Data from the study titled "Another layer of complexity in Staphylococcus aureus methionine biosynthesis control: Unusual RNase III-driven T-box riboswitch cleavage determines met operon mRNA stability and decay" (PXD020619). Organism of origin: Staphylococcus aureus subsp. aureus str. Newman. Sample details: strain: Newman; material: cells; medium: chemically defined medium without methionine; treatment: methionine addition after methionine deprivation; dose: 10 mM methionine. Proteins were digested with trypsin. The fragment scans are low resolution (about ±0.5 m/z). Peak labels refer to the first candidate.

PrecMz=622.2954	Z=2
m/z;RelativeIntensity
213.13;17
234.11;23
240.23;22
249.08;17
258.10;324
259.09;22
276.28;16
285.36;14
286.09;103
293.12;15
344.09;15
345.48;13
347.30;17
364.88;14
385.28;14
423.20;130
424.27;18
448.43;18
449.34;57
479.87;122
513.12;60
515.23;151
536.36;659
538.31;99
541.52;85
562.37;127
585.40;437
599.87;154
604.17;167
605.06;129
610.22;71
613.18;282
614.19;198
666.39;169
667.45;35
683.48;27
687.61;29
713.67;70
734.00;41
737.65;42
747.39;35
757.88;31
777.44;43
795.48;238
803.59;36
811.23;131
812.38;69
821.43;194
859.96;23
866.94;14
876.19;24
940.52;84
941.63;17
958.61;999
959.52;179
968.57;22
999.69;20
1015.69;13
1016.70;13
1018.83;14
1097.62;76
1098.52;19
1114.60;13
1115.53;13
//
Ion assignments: y3 +FEK 423.20 | y4 +D 538.31 | y5 +K 666.39 | y6 +E 795.48 | y7 +Y 958.61 | y7^2 479.87 | y8^2 +I 536.36 | b2 +[Carbamidomethyl]-DI 286.09 | b3 +Y 449.34 | b6 +EKD 821.43 | b7 +F 968.57 | b8 +E 1097.62 | y6-18 777.44 | b6-18 803.59 | a2 258.10 | y7-18 or a7 940.52 | p-18^2 613.18 | y3 isotope 424.27 | y5 isotope 667.45 | y7 isotope 959.52 | b8 isotope 1098.52
Call: [Carbamidomethyl]-DIYEKDFEK
Confidence: very likely
Theoretical neutral mass: 1242.5768 Da | Precursor mass error: -0.5 ppm | Taxon: Staphylococcus aureus | Neutral mass: 1242.576 Da